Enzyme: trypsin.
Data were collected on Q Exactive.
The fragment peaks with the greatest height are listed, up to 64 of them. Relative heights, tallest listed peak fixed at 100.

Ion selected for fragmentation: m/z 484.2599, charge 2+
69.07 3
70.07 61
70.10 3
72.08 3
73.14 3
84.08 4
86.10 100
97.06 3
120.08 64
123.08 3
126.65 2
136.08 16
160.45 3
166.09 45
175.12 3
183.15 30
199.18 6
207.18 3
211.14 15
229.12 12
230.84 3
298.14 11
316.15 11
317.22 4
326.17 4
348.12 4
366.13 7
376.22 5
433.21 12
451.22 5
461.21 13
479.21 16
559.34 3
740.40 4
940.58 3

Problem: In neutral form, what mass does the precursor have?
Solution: First m/z − 1.00728, then × 2: 966.505 Da.

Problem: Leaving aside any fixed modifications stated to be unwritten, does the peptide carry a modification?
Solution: No, none to report.

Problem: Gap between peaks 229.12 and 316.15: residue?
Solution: The gap comes to 87.03. The residue that fits is serine (S), residue mass 87.03.

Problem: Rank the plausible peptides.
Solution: IDSYIPIF - 98%

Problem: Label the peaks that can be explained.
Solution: {"86.10": "Imm-L/I", "120.08": "Imm-F", "70.07": "Imm-P", "166.09": "y1", "183.15": "int. IP-CO", "479.21": "b4", "136.08": "Imm-Y", "211.14": "int. IP", "461.21": "b4-H2O", "229.12": "b2", "316.15": "b3", "298.14": "b3-H2O", "366.13": "int. DSY", "376.22": "y3", "451.22": "a4", "348.12": "int. DSY-H2O"}